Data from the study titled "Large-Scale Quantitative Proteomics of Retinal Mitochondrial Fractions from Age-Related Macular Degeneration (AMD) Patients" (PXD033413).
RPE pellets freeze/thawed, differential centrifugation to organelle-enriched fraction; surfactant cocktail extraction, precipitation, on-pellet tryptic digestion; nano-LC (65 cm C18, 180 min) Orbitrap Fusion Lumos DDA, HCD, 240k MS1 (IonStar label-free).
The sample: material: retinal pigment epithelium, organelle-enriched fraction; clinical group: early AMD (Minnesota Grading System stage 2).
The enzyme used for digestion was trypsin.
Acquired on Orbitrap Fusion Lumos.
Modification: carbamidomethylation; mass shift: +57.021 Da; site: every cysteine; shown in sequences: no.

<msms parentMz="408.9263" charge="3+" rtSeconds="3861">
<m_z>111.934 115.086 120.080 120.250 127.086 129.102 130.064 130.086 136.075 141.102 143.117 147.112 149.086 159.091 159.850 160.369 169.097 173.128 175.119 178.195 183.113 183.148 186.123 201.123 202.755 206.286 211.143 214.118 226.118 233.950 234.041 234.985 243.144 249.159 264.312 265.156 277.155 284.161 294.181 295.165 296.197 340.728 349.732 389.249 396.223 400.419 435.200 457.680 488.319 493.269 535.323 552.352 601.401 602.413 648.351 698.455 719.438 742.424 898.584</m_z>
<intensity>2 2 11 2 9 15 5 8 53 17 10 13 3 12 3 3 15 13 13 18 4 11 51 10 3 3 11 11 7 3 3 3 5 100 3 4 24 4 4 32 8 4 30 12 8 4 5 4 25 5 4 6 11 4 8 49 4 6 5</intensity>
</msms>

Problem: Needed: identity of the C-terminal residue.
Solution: Residue: lysine (K).

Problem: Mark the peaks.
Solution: {"147.112": "y1", "389.249": "y3", "488.319": "y4", "601.401": "y5", "698.455": "y6", "349.732": "y6²⁺", "214.118": "b2", "129.102": "y1-H2O", "130.086": "y1-NH3", "396.223": "b4-H2O", "719.438": "b7-H2O", "186.123": "a2", "552.352": "int. PIVNK"}

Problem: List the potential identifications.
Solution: NVLSLPIVNKK
How sure: 99%

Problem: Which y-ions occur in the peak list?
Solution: y1, y3, y4, y5 and y6.